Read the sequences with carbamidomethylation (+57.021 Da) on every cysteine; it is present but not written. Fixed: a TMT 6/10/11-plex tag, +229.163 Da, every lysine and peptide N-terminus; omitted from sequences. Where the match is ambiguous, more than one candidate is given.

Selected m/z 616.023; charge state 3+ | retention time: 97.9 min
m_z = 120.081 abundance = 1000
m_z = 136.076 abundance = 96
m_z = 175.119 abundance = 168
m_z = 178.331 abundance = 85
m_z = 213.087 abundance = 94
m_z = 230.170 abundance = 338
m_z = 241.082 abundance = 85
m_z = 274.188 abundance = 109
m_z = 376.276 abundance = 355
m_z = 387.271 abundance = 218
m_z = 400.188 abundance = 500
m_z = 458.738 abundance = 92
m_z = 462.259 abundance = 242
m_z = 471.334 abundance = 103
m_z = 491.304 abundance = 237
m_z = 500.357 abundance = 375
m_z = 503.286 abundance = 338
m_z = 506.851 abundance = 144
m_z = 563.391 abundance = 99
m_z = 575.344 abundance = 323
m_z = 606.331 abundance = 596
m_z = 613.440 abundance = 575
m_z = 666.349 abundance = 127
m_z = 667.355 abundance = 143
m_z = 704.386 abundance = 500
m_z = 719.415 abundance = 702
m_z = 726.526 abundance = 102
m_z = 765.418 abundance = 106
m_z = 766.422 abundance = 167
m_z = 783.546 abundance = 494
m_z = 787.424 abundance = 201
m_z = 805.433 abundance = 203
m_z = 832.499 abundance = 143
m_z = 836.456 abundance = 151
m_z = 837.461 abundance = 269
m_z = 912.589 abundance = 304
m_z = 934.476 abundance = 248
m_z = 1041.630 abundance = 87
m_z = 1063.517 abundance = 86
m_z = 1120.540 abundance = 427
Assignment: TMLETEEGILLLVR
Confidence in the match: 0.99
Lower-ranked matches: n/a
Modified residues: only the fixed ones
Molecular formula: C79[13C]4H145N18[15N]O25S
Monoisotopic mass: 1845.0484 Da
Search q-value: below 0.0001
Taxon: Homo sapiens
Peaks accounted for: 613.44 -> y5, 704.39 -> b4, 783.55 -> y7, 1120.54 -> b8, 500.36 -> y4, 230.17 -> cleaved tag, 575.34 -> b3, 912.59 -> y8, 934.48 -> b6, 462.26 -> b2, 387.27 -> y3, 805.43 -> b5, 787.42 -> b5-H2O, 175.12 -> y1, 274.19 -> y2, 726.53 -> y6, 1041.63 -> y9, 1063.52 -> b7

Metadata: Species: Homo sapiens. For digestion, trypsin was used. MS/MS on Orbitrap Fusion Lumos, fragmentation by HCD.